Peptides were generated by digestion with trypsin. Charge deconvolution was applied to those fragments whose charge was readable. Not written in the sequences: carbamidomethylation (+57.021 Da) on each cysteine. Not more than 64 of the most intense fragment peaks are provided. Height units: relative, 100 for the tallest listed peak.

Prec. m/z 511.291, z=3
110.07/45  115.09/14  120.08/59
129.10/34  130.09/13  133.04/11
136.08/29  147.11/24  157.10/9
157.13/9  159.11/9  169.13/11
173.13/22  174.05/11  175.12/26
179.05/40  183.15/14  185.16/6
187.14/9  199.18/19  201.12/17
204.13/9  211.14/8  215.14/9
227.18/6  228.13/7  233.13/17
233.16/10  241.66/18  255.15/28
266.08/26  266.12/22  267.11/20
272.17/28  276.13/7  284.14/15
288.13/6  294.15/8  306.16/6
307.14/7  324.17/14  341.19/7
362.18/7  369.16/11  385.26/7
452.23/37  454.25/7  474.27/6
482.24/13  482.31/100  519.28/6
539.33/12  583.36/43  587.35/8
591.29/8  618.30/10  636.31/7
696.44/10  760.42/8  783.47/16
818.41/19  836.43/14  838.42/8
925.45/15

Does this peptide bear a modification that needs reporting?
No modification to report.

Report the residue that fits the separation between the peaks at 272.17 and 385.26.
The gap is 113.09, which matches leucine or isoleucine (L/I), residue mass 113.08.

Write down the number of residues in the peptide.
14 residues.

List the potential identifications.
SVHQPSISITPLPR (very strong)

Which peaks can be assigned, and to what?
110.07 immonium H, 159.11 a2, 173.13 SI-CO internal, 175.12 y1, 183.15 PL-CO internal, 187.14 IT-CO internal, 201.12 SI internal, 211.14 PL internal, 215.14 IT internal, 241.66 y4++, 255.15 y2-NH3, 266.12 HQ internal, 272.17 y2, 306.16 b3-H2O, 324.17 b3, 385.26 y3, 452.23 b4, 482.31 y4, 583.36 y5, 618.30 b6-H2O, 636.31 b6, 696.44 y6, 783.47 y7, 818.41 b8-H2O, 836.43 b8

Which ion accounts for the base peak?
m/z 482.31 is y4: the last 4 residues (PLPR), charge 1+.

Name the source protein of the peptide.
MOG interacting and ectopic P-granules protein 1 (LOC118267516, A0A9R0D267, Spodoptera frugiperda), residues 855 to 868; number of other genes with the same peptide: 2.

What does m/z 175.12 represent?
m/z 175.12 is due to y1, that is, the last residue (R), charge 1+.

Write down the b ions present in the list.
b3, b4, b6 and b8.